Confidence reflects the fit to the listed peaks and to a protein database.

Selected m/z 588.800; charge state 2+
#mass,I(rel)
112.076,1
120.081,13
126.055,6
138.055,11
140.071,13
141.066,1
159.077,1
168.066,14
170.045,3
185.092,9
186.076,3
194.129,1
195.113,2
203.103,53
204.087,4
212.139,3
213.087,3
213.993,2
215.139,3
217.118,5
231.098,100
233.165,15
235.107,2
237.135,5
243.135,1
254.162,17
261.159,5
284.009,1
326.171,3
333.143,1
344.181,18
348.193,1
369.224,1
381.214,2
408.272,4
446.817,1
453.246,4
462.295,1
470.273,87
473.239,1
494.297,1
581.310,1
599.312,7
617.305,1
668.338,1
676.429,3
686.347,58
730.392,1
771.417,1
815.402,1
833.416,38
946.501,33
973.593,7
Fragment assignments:
  217.12 y2 +PT
  470.27 y4 +PR
  599.31 y5 +E
  686.35 y6 +S
  833.42 y7 +F
  946.50 y8 +L
  231.10 b2 +TE
  344.18 b3 +L
  453.25 y4-NH3
  581.31 y5-H2O
  668.34 y6-H2O
  815.40 y7-H2O
  213.09 b2-H2O
  326.17 b3-H2O
  473.24 b4-H2O
  203.10 a2
  215.14 internal-EL-CO
  233.17 internal-LF-CO
  235.11 internal-FS
  243.14 internal-EL
  254.16 internal-PR
  261.16 internal-LF
  348.19 internal-LFS
  120.08 F immonium
Candidates, best first:
1. TELFSEPRPT	0.99
Modifications: none
Molecular formula: C52H81N13O18
Calculated monoisotopic mass: 1175.5823 Da
From protein: Coiled-coil domain-containing protein 117 (CCDC117, Q8IWD4)
Protein positions: 250-259
Species: Homo sapiens
Observed mass: 1175.585 Da
Residues the ladder does not order: T1-E2, P7-R8, P9-T10

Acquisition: The sample material stems from Homo sapiens. Frag. method: HCD.